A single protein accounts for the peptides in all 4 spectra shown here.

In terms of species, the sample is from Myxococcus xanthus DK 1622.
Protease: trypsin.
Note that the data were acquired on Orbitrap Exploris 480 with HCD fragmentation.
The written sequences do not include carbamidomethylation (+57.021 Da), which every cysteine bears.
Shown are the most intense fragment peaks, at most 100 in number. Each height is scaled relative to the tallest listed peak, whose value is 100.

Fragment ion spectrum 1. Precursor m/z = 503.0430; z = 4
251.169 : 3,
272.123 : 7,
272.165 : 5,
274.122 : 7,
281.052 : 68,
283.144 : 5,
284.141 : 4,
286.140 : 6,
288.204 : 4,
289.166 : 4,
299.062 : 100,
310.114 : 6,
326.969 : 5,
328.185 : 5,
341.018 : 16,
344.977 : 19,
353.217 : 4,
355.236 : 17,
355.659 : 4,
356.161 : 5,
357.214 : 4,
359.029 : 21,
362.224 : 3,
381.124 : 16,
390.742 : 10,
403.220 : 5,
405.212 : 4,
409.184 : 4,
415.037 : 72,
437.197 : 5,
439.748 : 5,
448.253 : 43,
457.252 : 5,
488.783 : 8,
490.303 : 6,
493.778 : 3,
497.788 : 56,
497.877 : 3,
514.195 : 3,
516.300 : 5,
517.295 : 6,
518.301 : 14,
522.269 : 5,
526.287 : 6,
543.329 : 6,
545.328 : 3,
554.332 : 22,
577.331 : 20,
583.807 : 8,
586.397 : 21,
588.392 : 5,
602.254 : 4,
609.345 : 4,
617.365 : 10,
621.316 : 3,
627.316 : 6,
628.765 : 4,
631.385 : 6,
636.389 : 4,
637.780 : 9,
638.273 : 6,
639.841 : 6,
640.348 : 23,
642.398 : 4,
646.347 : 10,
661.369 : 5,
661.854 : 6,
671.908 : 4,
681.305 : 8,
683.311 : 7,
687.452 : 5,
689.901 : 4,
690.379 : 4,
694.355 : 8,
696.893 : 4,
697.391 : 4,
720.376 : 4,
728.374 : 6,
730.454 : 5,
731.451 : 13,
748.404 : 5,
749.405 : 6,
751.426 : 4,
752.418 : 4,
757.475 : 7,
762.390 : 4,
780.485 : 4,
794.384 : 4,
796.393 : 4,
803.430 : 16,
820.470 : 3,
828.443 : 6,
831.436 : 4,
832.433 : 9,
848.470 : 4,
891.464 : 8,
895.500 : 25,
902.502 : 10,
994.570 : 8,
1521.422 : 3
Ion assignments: 497.79 is y9^2, 448.25 is y8^2, 895.50 is y8, 554.33 is y10^2, 586.40 is y5, 355.24 is b3, 803.43 is b7, 518.30 is b4, 390.74 is y7^2, 902.50 is b8, 994.57 is y9, 488.78 is y9-H2O^2, 272.12 is int(GDV), 310.11 is int(N(deam)GH), 631.39 is b5, 490.30 is a4, 286.14 is int(LGD), 439.75 is y8-NH3^2, 661.37 is y12^2, 328.19 is int(DVI), 780.49 is y7, 409.18 is int(VN(deam)GH), 689.90 is y13^2, 405.21 is int(LQY), 545.33 is y10-H2O^2, 362.22 is y6^2
Ranking:
#1 LLQYLGDVIVN(deam)GHPTIKK 99%

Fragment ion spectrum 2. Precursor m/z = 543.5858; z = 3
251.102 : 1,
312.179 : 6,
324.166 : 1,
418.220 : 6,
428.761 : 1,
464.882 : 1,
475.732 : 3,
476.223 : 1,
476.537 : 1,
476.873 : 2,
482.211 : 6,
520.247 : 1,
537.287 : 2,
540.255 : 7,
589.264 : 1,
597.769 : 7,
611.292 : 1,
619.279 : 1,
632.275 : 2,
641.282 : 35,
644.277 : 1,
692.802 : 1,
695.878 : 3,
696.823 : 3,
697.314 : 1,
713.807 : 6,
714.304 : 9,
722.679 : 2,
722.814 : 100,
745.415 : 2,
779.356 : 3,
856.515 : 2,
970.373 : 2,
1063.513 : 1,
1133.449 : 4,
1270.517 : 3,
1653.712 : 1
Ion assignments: 722.81 is y11^2, 641.28 is y10^2, 714.30 is y11-NH3^2, 597.77 is y9^2, 540.26 is y8^2, 312.18 is y2, 482.21 is y11^3, 713.81 is y11-H2O^2, 418.22 is y6^2, 475.73 is y7^2, 779.36 is y12^2, 632.28 is y10-H2O^2, 251.10 is int(YS)
Ranking:
#1 AIYSDEDRTHEHR 99%

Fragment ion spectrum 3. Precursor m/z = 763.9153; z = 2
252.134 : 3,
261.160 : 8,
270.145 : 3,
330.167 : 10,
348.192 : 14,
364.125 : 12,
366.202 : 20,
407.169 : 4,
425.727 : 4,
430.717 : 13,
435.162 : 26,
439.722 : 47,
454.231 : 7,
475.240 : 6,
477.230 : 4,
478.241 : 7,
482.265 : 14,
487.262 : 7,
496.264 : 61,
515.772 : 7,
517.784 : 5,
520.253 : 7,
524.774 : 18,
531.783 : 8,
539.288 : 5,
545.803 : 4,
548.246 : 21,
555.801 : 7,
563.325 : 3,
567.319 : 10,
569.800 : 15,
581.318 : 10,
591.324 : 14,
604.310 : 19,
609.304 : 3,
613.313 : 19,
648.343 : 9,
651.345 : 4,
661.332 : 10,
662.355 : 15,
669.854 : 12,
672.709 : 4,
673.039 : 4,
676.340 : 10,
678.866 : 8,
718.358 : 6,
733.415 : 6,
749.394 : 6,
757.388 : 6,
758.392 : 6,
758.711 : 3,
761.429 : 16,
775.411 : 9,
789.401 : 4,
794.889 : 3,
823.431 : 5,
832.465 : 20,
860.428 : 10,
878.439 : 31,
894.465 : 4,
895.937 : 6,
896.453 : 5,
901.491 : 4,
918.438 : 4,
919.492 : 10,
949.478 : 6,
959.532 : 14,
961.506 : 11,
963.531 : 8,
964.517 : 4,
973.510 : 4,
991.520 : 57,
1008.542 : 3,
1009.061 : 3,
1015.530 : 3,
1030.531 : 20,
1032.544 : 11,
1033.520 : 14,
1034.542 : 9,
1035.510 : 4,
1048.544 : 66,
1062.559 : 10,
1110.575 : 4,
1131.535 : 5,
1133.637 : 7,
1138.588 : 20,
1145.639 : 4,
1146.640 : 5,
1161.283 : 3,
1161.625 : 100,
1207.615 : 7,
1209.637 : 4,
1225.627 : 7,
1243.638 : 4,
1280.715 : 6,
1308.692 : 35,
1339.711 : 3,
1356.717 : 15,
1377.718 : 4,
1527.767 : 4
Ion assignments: 1161.63 is b12, 1048.54 is b11, 1308.69 is b13, 1030.53 is b11-H2O, 832.47 is b9, 366.20 is y3, 524.77 is b11^2, 761.43 is b8, 1356.72 is y13, 348.19 is y3-H2O, 591.32 is int(PATAHL), 669.85 is y13-H2O^2, 919.49 is b10, 581.32 is b12^2, 330.17 is int(SEL), 648.34 is b7, 678.87 is y13^2, 478.24 is int(PATAH), 515.77 is b11-H2O^2, 1133.64 is a12, 1377.72 is b14-H2O, 901.49 is b10-H2O, 252.13 is int(PAT-H2O), 270.15 is int(PAT)
Ranking:
#1 VAPATAHLASELFSL 99%

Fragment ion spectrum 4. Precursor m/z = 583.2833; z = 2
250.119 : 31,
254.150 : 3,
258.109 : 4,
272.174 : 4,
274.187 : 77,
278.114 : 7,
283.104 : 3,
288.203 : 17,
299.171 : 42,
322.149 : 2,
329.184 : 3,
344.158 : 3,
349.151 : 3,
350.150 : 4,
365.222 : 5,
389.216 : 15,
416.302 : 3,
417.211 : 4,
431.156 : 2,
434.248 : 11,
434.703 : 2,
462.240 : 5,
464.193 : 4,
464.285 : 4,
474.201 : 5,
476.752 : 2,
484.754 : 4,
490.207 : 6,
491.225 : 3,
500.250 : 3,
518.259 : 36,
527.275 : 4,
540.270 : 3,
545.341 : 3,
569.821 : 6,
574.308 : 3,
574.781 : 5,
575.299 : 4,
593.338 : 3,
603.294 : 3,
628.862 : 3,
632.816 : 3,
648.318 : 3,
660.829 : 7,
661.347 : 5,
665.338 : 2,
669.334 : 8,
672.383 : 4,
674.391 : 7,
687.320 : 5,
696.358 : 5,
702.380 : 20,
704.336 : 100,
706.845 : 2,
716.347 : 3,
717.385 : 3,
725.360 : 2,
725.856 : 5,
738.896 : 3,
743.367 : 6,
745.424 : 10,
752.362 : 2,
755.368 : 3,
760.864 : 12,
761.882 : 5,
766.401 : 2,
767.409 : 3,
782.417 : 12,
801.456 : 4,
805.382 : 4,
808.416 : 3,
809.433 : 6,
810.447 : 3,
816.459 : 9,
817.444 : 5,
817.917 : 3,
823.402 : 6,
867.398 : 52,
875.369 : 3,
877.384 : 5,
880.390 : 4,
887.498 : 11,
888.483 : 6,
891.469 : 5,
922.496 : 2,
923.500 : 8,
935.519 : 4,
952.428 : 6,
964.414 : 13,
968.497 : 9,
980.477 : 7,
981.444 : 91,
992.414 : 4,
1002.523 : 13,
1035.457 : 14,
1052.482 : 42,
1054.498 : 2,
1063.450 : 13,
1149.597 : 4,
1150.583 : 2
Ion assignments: 704.34 is y5, 981.44 is y7, 274.19 is y2, 867.40 is y6, 1052.48 is y8, 299.17 is b3, 518.26 is y4, 250.12 is int(NY-CO), 389.22 is y3, 1035.46 is y8-NH3, 964.41 is y7-NH3, 278.11 is int(NY), 462.24 is b4, 574.78 is p-NH3^2, 687.32 is y5-NH3, 350.15 is int(YW), 464.19 is int(NYW), 349.15 is int(ANY), 344.16 is y5-NH3^2, 491.23 is y7^2, 648.32 is b5, 500.25 is y4-H2O, 875.37 is b7-NH3, 431.16 is int(WED)
Ranking:
#1 LANYWEDVR 99%

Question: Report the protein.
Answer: Pyruvate carboxylase (pyc, Q1D5L2).

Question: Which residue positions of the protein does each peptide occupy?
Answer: AIYSDEDRTHEHR (34-46), LLQYLGDVIVNGHPTIKK (474-491), VAPATAHLASELFSL (566-580), LANYWEDVR (809-817).

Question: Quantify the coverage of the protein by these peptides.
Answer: Residues covered: 55; residues in the protein: 1164; coverage: 5%.